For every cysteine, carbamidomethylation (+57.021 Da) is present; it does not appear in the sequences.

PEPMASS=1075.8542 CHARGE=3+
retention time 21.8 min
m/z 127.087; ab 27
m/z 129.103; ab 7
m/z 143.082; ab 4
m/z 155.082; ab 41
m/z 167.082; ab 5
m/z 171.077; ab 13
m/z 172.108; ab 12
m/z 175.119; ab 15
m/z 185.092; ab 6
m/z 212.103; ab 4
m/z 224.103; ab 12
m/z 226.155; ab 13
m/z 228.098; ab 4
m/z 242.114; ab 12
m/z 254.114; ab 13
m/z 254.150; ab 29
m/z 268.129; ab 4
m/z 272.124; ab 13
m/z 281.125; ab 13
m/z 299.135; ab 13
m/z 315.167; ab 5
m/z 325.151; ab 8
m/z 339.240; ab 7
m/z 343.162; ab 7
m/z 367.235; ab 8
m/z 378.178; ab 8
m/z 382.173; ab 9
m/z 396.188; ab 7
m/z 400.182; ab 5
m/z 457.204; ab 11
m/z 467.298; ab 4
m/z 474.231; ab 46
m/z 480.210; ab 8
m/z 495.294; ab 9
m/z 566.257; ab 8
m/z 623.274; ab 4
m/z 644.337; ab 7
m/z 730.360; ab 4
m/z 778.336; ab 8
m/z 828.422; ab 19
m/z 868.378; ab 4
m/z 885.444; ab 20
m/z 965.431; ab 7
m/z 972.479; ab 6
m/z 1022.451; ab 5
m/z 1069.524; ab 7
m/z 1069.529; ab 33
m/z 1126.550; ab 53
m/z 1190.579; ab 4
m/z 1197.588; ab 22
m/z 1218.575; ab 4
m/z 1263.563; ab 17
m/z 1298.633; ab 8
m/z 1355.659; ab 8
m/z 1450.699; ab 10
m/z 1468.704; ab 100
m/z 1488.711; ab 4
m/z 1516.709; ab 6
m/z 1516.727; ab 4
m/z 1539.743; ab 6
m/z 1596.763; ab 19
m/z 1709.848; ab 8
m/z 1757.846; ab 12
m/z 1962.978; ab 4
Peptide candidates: {"GPSGPP[Oxidation]GPDGNKGEPGVLGAP[Oxidation]GTAGPSGPSGLP[Oxidation]GER": "70%"}
Observed mass: 3224.541 Da
Annotation:
m/z 127.087; ab 27; annotation a2
m/z 129.103; ab 7; annotation ?
m/z 143.082; ab 4; annotation internal P[Oxidation]G-CO
m/z 155.082; ab 41; annotation b2
m/z 167.082; ab 5; annotation internal PS-H2O
m/z 171.077; ab 13; annotation internal P[Oxidation]G
m/z 172.108; ab 12; annotation ?
m/z 175.119; ab 15; annotation y1
m/z 185.092; ab 6; annotation internal PS
m/z 212.103; ab 4; annotation ?
m/z 224.103; ab 12; annotation b3-H2O
m/z 226.155; ab 13; annotation ?
m/z 228.098; ab 4; annotation ?
m/z 242.114; ab 12; annotation b3
m/z 254.114; ab 13; annotation internal P[Oxidation]GT-H2O
m/z 254.150; ab 29; annotation internal PGV
m/z 268.129; ab 4; annotation internal GPP[Oxidation]
m/z 272.124; ab 13; annotation internal P[Oxidation]GT
m/z 281.125; ab 13; annotation b4-H2O
m/z 299.135; ab 13; annotation b4
m/z 315.167; ab 5; annotation internal KGE
m/z 325.151; ab 8; annotation internal GPP[Oxidation]G
m/z 339.240; ab 7; annotation ?
m/z 343.162; ab 7; annotation internal AP[Oxidation]GT
m/z 367.235; ab 8; annotation internal PGVL
m/z 378.178; ab 8; annotation b5-H2O
m/z 382.173; ab 9; annotation ?
m/z 396.188; ab 7; annotation b5
m/z 400.182; ab 5; annotation internal P[Oxidation]GTAG
m/z 457.204; ab 11; annotation y4-NH3
m/z 467.298; ab 4; annotation ?
m/z 474.231; ab 46; annotation y4
m/z 480.210; ab 8; annotation internal PP[Oxidation]GPD
m/z 495.294; ab 9; annotation internal PGVLGA
m/z 566.257; ab 8; annotation b7
m/z 623.274; ab 4; annotation b14-H2O++
m/z 644.337; ab 7; annotation y6
m/z 730.360; ab 4; annotation ?
m/z 778.336; ab 8; annotation b9
m/z 828.422; ab 19; annotation y8
m/z 868.378; ab 4; annotation ?
m/z 885.444; ab 20; annotation y9
m/z 965.431; ab 7; annotation ?
m/z 972.479; ab 6; annotation y10
m/z 1022.451; ab 5; annotation ?
m/z 1069.524; ab 7; annotation ?
m/z 1069.529; ab 33; annotation y11
m/z 1126.550; ab 53; annotation y12
m/z 1190.579; ab 4; annotation ?
m/z 1197.588; ab 22; annotation y13
m/z 1218.575; ab 4; annotation ?
m/z 1263.563; ab 17; annotation b14
m/z 1298.633; ab 8; annotation y14
m/z 1355.659; ab 8; annotation y15
m/z 1450.699; ab 10; annotation y16-H2O
m/z 1468.704; ab 100; annotation y16
m/z 1488.711; ab 4; annotation a17
m/z 1516.709; ab 6; annotation b17
m/z 1516.727; ab 4; annotation ?
m/z 1539.743; ab 6; annotation y17
m/z 1596.763; ab 19; annotation y18
m/z 1709.848; ab 8; annotation y19
m/z 1757.846; ab 12; annotation b20
m/z 1962.978; ab 4; annotation y22

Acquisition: Sample: Equus caballus. Recorded for this sample: material: superficial digital flexor tendon fascicles; time: 1-2 years. Enzymatic digestion was performed using trypsin. Mass spectrometer: Q Exactive.